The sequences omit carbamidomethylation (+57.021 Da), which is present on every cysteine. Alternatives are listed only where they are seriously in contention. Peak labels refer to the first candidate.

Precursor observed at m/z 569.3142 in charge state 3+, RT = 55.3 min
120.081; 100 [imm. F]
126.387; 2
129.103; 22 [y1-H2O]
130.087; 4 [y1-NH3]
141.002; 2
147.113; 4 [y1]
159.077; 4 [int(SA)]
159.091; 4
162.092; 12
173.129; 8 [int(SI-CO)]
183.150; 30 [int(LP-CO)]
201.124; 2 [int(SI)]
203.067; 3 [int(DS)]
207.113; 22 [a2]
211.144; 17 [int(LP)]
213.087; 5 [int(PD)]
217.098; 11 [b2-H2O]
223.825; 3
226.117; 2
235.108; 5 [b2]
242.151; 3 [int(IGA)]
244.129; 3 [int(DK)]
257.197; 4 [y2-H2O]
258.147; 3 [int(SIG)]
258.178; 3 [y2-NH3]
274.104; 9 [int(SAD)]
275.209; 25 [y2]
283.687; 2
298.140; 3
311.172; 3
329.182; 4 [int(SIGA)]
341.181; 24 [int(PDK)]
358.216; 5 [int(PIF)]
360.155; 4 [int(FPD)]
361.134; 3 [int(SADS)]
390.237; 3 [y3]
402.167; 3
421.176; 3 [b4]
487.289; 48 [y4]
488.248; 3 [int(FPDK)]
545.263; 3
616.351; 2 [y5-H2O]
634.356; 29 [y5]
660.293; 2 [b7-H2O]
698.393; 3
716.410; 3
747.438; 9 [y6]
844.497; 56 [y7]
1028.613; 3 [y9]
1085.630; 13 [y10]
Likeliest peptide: FSADSIGALPIFPDKK (secure, 99%)
Chemical formula: C80H124N18O23
Calculated monoisotopic mass: 1704.9087 Da
Error: +7.1 ppm
Cleavages seen: 11 of 15
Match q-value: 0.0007
Source protein: Ribosome recycling factor domain-containing protein (SMACR_08063, A0A8S8ZTE8)
Location: 152-167
Taxon: Sordaria macrospora
Observed mass: 1704.921 Da
Order taken from the database: F1-S2, A3-D4, S5-I6, A8-L9

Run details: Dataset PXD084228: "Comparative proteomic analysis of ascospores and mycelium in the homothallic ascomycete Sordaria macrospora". Sample species: Sordaria macrospora. Experimental condition: genotype: wild type; medium: SWG medium. Protein cleavage by trypsin. MS instrument: Q Exactive HF | fragmentation: HCD.